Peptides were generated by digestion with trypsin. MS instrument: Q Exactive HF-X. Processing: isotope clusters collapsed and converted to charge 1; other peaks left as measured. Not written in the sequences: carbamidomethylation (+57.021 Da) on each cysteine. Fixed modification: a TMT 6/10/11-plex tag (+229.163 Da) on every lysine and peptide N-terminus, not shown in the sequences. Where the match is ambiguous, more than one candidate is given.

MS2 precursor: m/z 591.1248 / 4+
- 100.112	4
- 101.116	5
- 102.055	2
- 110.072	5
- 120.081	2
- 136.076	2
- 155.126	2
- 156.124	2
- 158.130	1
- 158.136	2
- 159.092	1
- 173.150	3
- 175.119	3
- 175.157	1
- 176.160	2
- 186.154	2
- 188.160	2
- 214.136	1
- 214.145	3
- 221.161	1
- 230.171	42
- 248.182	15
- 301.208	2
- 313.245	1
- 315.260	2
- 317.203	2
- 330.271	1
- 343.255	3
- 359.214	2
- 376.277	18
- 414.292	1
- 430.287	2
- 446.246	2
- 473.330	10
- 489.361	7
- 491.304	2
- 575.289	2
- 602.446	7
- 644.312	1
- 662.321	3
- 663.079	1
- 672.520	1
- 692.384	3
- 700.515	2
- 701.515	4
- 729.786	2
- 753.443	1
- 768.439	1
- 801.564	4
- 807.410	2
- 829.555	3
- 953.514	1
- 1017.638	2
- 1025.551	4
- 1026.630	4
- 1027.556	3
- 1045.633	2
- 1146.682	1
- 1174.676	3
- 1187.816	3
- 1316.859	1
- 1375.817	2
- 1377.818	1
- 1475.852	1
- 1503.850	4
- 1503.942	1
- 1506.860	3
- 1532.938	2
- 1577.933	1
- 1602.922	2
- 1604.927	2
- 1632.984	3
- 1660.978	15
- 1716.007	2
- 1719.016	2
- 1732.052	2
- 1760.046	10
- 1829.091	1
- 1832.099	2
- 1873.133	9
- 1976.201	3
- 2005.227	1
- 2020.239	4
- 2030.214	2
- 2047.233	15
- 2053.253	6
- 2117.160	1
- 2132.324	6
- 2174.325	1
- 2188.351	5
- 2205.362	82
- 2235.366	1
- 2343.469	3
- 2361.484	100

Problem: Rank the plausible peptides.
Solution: LKESEEKEVLLK
Confidence in the match: 0.99

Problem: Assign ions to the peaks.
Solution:
102.055	imm. E
230.171	tag ion
315.260	a1
343.255	b1
376.277	y1
489.361	y2
602.446	y3
672.520	a2
700.515	b2
701.515	y4
801.564	a3
829.555	b3
1017.638	a5
1045.633	b5
1146.682	a6
1174.676	b6
1187.816	y6
1316.859	y7
1532.938	y9
1632.984	a8
1660.978	b8
1732.052	a9
1760.046	b9
1873.133	b10
2361.484	prec